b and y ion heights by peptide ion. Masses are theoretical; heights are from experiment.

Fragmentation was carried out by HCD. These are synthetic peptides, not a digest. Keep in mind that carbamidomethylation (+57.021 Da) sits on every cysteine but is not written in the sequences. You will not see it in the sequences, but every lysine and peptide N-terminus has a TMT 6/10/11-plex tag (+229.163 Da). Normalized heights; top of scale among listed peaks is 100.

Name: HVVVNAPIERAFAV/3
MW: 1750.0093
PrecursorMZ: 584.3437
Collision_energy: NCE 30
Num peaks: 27
118.086 8 y1
189.123 9 y2
233.652 6 b2++
283.187 30 b3++
332.721 28 b4++
367.229 22 b1
389.742 84 b5++
425.261 45 b6++
451.758 49 y8++
466.298 40 b2
473.787 1 b7++
487.277 3 y9++
563.330 6 y5
565.366 56 b3
664.434 23 b4
672.901 3 b10++
692.373 16 y6
708.420 6 b11++
778.477 18 b5
781.954 16 b12++
805.457 16 y7
817.472 12 b13++
849.514 23 b6
902.509 100 y8
973.547 11 y9
1087.589 15 y10
1186.658 3 y11

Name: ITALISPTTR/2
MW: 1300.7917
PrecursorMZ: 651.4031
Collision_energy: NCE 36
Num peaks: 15
175.119 31 y1
276.167 6 y2
343.254 40 b1
444.302 21 b2
474.267 13 y4
515.339 39 b3
561.299 17 y5
628.423 75 b4
674.383 20 y6
741.507 52 b5
787.467 21 y7
828.539 53 b6
858.504 29 y8
959.552 100 y9
1026.640 6 b8

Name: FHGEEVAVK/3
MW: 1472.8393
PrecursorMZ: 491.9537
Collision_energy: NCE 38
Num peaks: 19
257.652 38 b2++
286.163 37 b3++
350.684 79 b4++
376.276 74 y1
377.239 20 b1
415.206 100 b5++
464.740 11 b6++
475.344 56 y2
500.258 2 b7++
514.298 23 b2
546.381 73 y3
571.319 11 b3
645.450 14 y4
700.362 14 b4
774.492 5 y5
829.404 18 b5
928.473 3 b6
960.556 1 y7
999.510 2 b7

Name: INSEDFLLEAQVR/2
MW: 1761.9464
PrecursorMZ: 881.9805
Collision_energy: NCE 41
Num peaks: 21
175.119 99 y1
274.187 18 y2
343.254 54 b1
402.246 11 y3
457.297 31 b2
473.283 80 y4
544.329 13 b3
602.326 10 y5
673.372 16 b4
715.410 10 y6
788.399 100 b5
828.494 6 y7
935.467 53 b6
975.562 40 y8
1048.551 29 b7
1090.589 7 y9
1161.635 7 b8
1219.632 2 y10
1290.678 4 b9
1306.664 3 y11
1420.707 7 y12

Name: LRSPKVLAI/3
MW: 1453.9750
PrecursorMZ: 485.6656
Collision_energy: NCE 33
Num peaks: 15
132.102 74 y1
203.139 100 y2
250.181 67 b2++
293.697 37 b3++
316.223 11 y3
342.224 26 b4++
343.254 15 b1
499.355 7 b2
520.853 33 b5++
570.387 81 b6++
586.387 7 b3
626.929 85 b7++
662.447 67 b8++
869.602 22 y6
956.634 7 y7

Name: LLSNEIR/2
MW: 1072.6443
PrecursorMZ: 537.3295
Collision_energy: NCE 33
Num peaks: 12
175.119 37 y1
288.203 100 y2
343.254 20 b1
417.246 1 y3
456.338 13 b2
531.289 2 y4
543.370 7 b3
618.321 7 y5
657.413 15 b4
731.405 14 y6
786.456 74 b5
899.540 10 b6

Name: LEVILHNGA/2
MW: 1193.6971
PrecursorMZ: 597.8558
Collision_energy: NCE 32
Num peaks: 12
261.119 9 y3
343.254 11 b1
398.178 25 y4
467.800 49 b6++
472.297 9 b2
511.262 5 y5
524.821 51 b7++
553.332 28 b8++
571.365 24 b3
684.449 63 b4
797.533 100 b5
934.592 9 b6

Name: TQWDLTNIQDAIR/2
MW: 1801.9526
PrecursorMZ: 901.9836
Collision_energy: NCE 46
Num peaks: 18
175.119 100 y1
288.203 11 y2
331.218 52 b1
359.240 88 y3
459.276 47 b2
474.267 9 y4
602.326 4 y5
645.356 12 b3
715.410 4 y6
760.383 80 b4
829.453 4 y7
873.467 14 b5
930.500 7 y8
974.514 6 b6
1043.584 10 y9
1088.557 7 b7
1158.611 2 y10
1344.691 1 y11

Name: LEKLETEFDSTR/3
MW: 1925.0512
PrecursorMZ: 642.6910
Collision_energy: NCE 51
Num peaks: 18
175.119 97 y1
276.167 13 y2
343.254 31 b1
363.199 100 y3
415.281 20 b3++
471.823 12 b4++
472.297 41 b2
478.226 8 y4
536.344 23 b5++
586.868 6 b6++
625.294 15 y5
651.389 6 b7++
754.337 4 y6
782.437 1 b9++
829.555 1 b3
855.384 9 y7
984.427 4 y8
1097.511 3 y9